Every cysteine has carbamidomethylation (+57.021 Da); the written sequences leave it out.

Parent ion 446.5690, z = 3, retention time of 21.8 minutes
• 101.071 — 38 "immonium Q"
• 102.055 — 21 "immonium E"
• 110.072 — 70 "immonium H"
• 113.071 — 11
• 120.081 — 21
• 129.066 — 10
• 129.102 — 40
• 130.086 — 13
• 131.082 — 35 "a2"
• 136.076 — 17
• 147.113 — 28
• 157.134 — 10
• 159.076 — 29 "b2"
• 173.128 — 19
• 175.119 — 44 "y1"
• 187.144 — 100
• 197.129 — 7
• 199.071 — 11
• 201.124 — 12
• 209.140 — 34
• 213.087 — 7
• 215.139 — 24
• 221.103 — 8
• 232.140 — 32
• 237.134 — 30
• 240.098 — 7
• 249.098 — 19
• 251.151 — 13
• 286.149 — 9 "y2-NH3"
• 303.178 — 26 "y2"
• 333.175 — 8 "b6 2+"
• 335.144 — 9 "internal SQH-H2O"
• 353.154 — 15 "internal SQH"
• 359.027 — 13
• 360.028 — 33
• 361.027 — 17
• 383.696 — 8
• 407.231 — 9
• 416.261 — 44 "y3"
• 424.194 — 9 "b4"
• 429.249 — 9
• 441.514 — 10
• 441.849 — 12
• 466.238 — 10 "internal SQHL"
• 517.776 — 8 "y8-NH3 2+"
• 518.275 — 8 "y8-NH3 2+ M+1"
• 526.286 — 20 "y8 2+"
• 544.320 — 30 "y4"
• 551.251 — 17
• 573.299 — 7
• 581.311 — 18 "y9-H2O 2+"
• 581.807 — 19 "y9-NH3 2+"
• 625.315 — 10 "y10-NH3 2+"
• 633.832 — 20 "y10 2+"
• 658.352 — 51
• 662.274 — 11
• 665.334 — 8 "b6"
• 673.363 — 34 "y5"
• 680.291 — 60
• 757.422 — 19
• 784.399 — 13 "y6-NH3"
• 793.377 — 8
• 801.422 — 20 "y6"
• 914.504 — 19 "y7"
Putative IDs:
- ASQHLQEQLQR (confident, 99%)
Calculated mass: 1336.6848 Da; Precursor mass error: +0.3 ppm; Explained intensity: 44%; Taxon: Giardia intestinalis; Precursor neutral mass: 1336.685 Da

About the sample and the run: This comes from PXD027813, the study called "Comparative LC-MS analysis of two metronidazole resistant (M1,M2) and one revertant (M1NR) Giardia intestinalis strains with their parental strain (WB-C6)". The sample comes from Giardia lamblia ATCC 50803. Recorded for this sample: material: trophozoite cells; medium: TYI-S-33; strain: WB-C6; genotype: parental, metronidazole sensitive. Proteolysis: trypsin. Peptides were fragmented with HCD and the spectra were recorded on Q Exactive Plus.